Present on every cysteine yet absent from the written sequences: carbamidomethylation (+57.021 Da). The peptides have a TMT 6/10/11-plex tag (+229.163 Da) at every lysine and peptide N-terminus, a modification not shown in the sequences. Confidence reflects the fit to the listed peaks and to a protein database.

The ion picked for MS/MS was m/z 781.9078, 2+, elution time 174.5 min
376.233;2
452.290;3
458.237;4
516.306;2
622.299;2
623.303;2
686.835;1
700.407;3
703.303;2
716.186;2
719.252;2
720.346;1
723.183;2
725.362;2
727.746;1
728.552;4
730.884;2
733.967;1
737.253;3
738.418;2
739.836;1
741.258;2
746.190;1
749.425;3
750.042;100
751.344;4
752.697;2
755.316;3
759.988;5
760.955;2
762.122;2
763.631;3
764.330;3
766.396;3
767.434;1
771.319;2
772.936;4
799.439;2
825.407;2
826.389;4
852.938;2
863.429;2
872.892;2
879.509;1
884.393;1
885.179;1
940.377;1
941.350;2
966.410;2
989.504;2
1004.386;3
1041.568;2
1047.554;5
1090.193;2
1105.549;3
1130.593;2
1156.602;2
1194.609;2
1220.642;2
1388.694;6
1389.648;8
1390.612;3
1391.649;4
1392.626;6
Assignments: 863.43 = y7 | 1105.55 = y9 +LE | 700.41 = b4 | 1047.55 = b7 +AFE | 1194.61 = b8 +M[Oxidation] | 1388.69 = b10 +PP | 1130.59 = b8-64 | 772.94 = prec-18(2+)
Proposed peptide: IDLEAFEM[Oxidation]PPR [highly likely]
PTMs: oxidation on M8
Molecular formula: C67[13C]4H112N15[15N]O21S
Precursor mass error: -0.2 ppm
Share of listed intensity explained: 11%
Bond coverage: 5 of 10
Precursor neutral mass: 1561.801 Da
Order taken from the database: I1-D2, L3-E4, A5-E7

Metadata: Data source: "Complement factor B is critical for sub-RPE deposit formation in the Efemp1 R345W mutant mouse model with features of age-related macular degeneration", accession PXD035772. Material from Mus musculus was analysed. Protease for the digest: trypsin. Measured on Orbitrap Fusion Lumos (CID).